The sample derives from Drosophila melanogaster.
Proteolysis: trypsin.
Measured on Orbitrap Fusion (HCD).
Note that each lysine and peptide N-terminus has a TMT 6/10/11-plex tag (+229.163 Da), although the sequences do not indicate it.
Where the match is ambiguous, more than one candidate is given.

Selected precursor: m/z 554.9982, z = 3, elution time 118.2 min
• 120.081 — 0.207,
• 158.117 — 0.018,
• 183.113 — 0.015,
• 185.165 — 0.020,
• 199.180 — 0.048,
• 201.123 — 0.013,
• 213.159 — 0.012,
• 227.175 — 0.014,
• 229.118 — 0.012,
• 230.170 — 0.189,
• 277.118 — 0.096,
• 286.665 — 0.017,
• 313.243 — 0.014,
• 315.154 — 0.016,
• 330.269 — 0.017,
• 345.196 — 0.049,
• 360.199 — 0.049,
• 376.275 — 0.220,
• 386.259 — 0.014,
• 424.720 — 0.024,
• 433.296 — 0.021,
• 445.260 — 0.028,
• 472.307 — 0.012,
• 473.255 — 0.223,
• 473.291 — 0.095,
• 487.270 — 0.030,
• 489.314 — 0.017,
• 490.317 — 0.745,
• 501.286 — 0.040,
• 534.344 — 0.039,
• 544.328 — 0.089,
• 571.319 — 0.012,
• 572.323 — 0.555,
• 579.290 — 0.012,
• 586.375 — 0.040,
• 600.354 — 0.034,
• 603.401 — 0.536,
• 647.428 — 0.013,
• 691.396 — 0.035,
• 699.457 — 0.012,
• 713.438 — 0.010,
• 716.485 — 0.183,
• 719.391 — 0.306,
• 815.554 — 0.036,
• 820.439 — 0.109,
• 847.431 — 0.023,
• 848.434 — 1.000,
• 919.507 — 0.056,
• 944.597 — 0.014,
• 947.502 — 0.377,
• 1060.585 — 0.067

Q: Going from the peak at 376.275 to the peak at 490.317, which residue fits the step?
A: That is a gap of 114.042, so it matches asparagine (N) (residue mass 114.043).

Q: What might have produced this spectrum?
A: DQVFEVLLNK, probability 0.99

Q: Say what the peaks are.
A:
120.081,immonium F
185.165,internal VL-CO
199.180,internal LL-CO
201.123,internal EV-CO
213.159,internal VL
227.175,internal LL
229.118,internal EV
230.170,intact tag
277.118,internal FE
345.196,b1
376.275,y1
445.260,a2
472.307,y2-H2O
473.255,b2
473.291,y2-NH3
490.317,y2
544.328,a3
572.323,b3
586.375,y3-NH3
603.401,y3
691.396,a4
699.457,y4-NH3
716.485,y4
719.391,b4
815.554,y5
820.439,a5
848.434,b5
919.507,a6
944.597,y6
947.502,b6
1060.585,b7